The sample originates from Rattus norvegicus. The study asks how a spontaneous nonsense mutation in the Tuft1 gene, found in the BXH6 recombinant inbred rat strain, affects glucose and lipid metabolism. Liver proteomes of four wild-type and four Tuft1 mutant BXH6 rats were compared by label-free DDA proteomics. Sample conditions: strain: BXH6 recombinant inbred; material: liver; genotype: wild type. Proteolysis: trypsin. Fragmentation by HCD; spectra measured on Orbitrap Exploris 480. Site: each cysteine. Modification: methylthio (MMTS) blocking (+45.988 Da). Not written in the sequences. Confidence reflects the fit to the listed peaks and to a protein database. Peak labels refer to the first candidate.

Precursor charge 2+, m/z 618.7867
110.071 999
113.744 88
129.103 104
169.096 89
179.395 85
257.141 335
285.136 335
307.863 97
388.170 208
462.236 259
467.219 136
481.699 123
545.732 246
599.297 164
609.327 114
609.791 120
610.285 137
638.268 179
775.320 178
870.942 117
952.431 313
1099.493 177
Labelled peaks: y3 +WEK (462.236), y4 +H (599.297), y7 +SEH (952.431), y8 +F (1099.493), b2 +HF (285.136), b5 +SEH (638.268), b6 +H (775.320), b6++ (388.170), b8++ +WE (545.732), y1-H2O (129.103), a2 (257.141), imm(H) (110.071)
Likeliest peptide: HFSEHHWEK
Estimated confidence: 98%
Modifications: none; Elemental formula: C57H73N17O15; Calculated monoisotopic mass: 1235.5472 Da; Precursor error: +9.4 ppm; Bonds covered: 5 of 8; Source protein: Protein transport protein Sec16B (Sec16b, Q75N33); Residues: 150-158; Organism: Rattus norvegicus; Measured neutral mass: 1235.559 Da